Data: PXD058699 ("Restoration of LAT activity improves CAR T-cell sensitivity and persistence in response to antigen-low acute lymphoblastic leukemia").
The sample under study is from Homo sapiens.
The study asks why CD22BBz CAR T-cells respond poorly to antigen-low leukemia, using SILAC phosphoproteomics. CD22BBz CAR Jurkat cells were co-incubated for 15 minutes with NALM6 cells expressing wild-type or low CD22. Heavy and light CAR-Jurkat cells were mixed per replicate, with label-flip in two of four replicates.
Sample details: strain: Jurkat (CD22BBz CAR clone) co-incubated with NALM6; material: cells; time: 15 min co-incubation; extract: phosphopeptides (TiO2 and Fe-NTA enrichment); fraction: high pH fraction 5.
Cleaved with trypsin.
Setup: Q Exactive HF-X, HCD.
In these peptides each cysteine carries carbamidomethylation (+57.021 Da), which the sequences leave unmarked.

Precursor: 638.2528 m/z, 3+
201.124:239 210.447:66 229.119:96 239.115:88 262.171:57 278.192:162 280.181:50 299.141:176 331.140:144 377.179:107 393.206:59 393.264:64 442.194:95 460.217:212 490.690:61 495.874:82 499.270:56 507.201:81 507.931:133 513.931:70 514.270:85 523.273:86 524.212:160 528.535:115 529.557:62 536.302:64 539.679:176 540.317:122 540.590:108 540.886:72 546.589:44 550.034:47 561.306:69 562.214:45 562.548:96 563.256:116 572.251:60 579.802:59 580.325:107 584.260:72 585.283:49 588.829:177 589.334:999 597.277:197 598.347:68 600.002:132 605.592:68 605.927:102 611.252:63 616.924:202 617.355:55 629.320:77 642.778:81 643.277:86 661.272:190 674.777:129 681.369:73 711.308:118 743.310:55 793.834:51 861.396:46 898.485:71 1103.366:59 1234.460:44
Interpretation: DLTHS(ph)DSESSLHM(ox)SDR (weak); else DLTHSDSES(ph)SLHM(ox)SDR (very weak); else DLTHSDS(ph)ESSLHM(ox)SDR (very weak)
From protein: Stromal interaction molecule 1 (STIM1, Q13586); Protein's organism: Homo sapiens
Labelled peaks for the leading candidate: a2 (201.124), y4-CH4SO (460.217), y5-CH4SO (597.277), y5 (661.272), y5-CH4SO^2 (299.141), y4 (524.212), y5^2 (331.140), y12-H3PO4^2 (674.777), y13^3 (528.535), y3 (377.179), p-H3PO4^3 isotope (605.927), b2 (229.119), p-H3PO4^3 (605.592), y13-H3PO4^2 (743.310), y14-H3PO4^2 (793.834), y7 (861.396), y14^3 (562.214), b11-H2O (1234.460)